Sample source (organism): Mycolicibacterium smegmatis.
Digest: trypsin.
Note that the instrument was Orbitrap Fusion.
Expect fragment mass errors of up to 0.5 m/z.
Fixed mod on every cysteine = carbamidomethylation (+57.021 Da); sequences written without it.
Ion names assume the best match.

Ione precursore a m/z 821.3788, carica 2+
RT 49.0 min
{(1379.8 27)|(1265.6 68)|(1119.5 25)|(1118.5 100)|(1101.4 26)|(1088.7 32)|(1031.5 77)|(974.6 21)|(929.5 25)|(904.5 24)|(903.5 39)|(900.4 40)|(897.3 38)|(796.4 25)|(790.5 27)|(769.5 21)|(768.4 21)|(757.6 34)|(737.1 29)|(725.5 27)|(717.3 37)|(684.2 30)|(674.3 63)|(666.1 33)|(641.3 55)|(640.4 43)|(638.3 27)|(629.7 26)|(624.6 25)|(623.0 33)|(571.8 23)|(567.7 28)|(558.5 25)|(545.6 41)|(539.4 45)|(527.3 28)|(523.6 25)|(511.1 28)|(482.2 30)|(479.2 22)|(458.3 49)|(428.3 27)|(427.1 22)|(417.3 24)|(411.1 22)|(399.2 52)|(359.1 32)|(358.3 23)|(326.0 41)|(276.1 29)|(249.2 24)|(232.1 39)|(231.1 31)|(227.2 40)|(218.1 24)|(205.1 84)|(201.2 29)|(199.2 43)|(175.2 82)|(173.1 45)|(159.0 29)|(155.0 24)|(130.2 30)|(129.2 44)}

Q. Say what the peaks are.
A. 1118.5 y10 | 205.1 b2 | 175.2 y1 | 1031.5 y9 | 1265.6 y11 | 674.3 y5 | 903.5 y7 | 359.1 b4-H2O | 684.2 y12++ | 276.1 b3 | 527.3 y4-H2O | 1101.4 y10-NH3 | 1119.5 y10 M+1 | 904.5 y7 M+1 | 417.3 y3 | 974.6 y8

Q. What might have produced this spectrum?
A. FGATFSGANDEQIER (0.99)